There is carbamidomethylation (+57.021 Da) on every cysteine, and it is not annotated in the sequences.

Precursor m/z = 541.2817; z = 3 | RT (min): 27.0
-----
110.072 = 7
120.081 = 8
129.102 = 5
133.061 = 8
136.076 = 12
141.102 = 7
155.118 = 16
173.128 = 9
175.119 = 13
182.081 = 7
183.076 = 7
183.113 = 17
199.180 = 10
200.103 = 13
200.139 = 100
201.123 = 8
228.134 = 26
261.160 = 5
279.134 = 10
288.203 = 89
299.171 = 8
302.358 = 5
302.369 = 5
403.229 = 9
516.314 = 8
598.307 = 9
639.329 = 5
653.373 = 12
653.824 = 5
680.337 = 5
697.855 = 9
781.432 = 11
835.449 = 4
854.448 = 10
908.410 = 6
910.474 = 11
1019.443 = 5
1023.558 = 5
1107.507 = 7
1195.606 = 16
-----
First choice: NIAQGDLEQHLDIR
Reliability: 0.99
Competing matches: none
PTMs: none; Formula: C68H112N22O24; Monoisotopic mass: 1620.8220 Da; Error: +0.8 ppm; Explained intensity: 66%; Bond coverage: 11 of 13; Neutral mass: 1620.823 Da; Stretches of unproven order: N1-I2, G5-D6
Marked peaks: 175.12 [y1]; 288.20 [y2]; 403.23 [y3]; 516.31 [y4]; 653.37 [y5]; 781.43 [y6]; 910.47 [y7]; 1023.56 [y8]; 1195.61 [y10]; 598.31 [y10++]; 697.86 [y12++]; 228.13 [b2]; 299.17 [b3]; 653.82 [y11-NH3++]; 200.14 [a2]; 200.10 [internal-AQ]; 110.07 [immonium H]

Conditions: Species: Legionella pneumophila. Proteins were digested with trypsin. Acquired on Q Exactive with HCD.